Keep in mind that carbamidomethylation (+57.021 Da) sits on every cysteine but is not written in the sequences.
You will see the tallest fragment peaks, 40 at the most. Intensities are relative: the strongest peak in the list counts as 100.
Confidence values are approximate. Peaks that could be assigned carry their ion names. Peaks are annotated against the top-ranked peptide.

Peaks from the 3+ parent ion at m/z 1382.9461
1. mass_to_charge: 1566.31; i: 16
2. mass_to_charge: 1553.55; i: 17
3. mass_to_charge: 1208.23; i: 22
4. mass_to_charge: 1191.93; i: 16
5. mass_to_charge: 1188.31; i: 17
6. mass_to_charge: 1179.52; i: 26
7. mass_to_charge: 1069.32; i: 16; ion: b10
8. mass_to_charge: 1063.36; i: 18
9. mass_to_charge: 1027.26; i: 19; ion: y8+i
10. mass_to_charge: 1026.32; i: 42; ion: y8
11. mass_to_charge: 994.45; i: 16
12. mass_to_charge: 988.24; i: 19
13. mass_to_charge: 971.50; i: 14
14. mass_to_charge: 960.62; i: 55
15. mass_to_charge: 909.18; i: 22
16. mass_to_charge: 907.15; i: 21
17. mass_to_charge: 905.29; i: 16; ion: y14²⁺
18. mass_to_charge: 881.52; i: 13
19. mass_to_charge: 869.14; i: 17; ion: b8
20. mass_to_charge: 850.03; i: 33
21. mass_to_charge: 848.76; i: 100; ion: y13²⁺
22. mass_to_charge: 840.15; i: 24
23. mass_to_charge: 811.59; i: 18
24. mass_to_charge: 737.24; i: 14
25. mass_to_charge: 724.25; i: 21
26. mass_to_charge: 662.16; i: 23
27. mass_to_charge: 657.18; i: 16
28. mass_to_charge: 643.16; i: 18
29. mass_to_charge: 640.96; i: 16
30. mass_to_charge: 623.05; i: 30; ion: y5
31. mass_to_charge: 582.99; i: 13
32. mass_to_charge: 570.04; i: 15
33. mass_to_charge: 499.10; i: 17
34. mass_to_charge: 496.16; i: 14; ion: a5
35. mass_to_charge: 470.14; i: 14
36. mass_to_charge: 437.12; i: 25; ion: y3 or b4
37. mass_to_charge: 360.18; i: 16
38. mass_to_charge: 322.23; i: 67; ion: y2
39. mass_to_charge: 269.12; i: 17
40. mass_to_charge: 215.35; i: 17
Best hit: LPEPSESEISPINTESPGNTEELPWCNICNEDADFR (probable)
Elemental formula: C175H264N46O67S2 | Theoretical neutral mass: 4145.8106 Da | Error: +1.4 ppm | Explained intensity: 37% | Bonds covered: 7 of 35 | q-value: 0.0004 | Source protein: IP09819p (Dmel\CG15602, Q4QQ70) | Location: 264-299 | Residues the ladder does not order: L1-E8, I9-S10, P11-E22, P24-I28, C29-E31, D32-D34, F35-R36

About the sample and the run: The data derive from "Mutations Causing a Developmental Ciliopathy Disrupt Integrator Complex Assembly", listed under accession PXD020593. The study covers Drosophila melanogaster and Homo sapiens. Sample conditions: strain: S2. Enzyme: trypsin. The mass spectrometer was Orbitrap Fusion. Low-resolution MS/MS; allow 0.5 m/z on fragment masses.